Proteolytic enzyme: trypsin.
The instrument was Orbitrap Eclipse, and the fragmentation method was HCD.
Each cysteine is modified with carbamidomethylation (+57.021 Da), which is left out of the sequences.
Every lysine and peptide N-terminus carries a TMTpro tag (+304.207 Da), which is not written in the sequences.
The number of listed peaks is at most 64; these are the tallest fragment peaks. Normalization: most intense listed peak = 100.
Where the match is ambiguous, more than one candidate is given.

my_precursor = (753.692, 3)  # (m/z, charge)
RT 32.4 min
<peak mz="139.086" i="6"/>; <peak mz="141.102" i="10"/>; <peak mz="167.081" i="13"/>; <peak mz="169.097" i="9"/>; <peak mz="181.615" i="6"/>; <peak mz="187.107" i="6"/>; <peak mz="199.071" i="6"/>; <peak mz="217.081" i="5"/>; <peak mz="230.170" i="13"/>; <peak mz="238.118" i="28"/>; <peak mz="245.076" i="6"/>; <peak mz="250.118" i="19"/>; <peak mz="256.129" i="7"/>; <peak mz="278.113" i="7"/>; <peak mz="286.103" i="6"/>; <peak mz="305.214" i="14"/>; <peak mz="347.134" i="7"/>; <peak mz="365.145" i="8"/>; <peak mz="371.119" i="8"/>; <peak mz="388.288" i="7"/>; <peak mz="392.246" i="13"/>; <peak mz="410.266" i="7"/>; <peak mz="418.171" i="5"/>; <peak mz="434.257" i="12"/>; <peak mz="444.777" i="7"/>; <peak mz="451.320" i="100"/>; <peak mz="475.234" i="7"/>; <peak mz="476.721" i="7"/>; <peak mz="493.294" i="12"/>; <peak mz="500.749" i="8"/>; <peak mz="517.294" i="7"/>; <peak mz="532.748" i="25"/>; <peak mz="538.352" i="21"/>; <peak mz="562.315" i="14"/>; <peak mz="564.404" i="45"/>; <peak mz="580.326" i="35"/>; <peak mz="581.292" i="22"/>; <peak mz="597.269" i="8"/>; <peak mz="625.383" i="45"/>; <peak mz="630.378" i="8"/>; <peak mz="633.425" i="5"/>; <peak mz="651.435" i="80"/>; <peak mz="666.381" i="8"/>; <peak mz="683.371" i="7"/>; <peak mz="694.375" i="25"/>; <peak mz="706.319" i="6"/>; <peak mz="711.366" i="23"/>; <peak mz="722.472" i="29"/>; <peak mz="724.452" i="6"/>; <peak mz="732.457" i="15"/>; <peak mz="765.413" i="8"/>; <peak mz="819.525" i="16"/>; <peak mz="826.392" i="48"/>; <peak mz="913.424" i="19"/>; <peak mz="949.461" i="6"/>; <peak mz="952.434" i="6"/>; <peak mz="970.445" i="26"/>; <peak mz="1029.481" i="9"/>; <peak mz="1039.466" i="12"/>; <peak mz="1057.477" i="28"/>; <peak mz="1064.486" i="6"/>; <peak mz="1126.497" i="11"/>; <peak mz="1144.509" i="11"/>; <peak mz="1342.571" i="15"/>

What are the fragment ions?
141.102,internal PA-CO
169.097,internal PA
199.071,internal SE-H2O
217.081,internal SE
238.118,internal PAS-H2O
256.129,internal PAS
305.214,whole tag
392.246,b(1)+
410.266,y(5)++
444.777,y(6)-H3PO4++
451.320,y(1)+
493.294,b(2)+
562.315,b(3)-H2O+
564.404,y(2)+
580.326,b(3)+
633.425,y(3)-H2O+
651.435,y(3)+
683.371,a(4)+
711.366,b(4)+
722.472,y(4)+
819.525,y(5)+
826.392,b(5)+
913.424,b(6)+
952.434,b(7)-H2O+
970.445,b(7)+
1029.481,a(8)+
1039.466,b(8)-H2O+
1057.477,b(8)+
1126.497,b(9)-H2O+
1144.509,b(9)+
1342.571,b(11)-H3PO4+

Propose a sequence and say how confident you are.
STSMDSGSSES(+79.97)PASLK (near certain)

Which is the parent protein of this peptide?
Intersectin-1 (ITSN1, Q15811), residues 976 to 991.

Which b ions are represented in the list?
b1, b2, b3, b4, b5, b6, b7, b8 and b9.